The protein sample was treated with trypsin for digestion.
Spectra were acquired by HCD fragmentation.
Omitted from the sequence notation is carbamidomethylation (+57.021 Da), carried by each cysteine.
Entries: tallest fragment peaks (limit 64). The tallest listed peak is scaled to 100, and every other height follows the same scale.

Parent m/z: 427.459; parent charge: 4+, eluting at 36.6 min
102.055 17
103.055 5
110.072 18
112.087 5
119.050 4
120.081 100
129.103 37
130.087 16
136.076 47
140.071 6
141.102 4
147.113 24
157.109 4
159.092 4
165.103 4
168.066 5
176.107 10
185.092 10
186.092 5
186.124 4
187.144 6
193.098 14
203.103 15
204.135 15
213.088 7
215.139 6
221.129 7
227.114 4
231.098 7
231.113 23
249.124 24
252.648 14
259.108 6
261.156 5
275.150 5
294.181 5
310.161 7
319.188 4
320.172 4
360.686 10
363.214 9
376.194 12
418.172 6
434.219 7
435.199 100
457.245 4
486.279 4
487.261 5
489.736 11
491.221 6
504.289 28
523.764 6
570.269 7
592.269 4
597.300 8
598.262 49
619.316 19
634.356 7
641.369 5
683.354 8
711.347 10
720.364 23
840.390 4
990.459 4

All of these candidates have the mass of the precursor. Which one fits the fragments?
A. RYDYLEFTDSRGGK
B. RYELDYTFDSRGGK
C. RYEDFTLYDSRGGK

A = RYDYLEFTDSRGGK. Matched b and y ions by option: 15 for A, 10 for B and 8 for C.

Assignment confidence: 99%
What each peak is: 102.06 (immonium E); 112.09 (immonium R-NH3); 120.08 (immonium F); 129.10 (y1-H2O); 130.09 (y1-NH3); 136.08 (immonium Y); 147.11 (y1); 186.12 (y2-H2O); 204.14 (y2); 221.13 (internal-FT-CO); 231.11 (internal-FT-H2O); 249.12 (internal-FT); 252.65 (y5²⁺); 261.16 (y3); 310.16 (y6²⁺); 320.17 (b2); 360.69 (y7²⁺); 418.17 (b3-NH3); 434.22 (y8²⁺); 435.20 (b3); 486.28 (y5-H2O); 487.26 (y5-NH3); 489.74 (y9-H2O²⁺); 504.29 (y5); 570.27 (a4); 598.26 (b4); 619.32 (y6); 683.35 (a5); 711.35 (b5); 720.36 (y7); 840.39 (b6)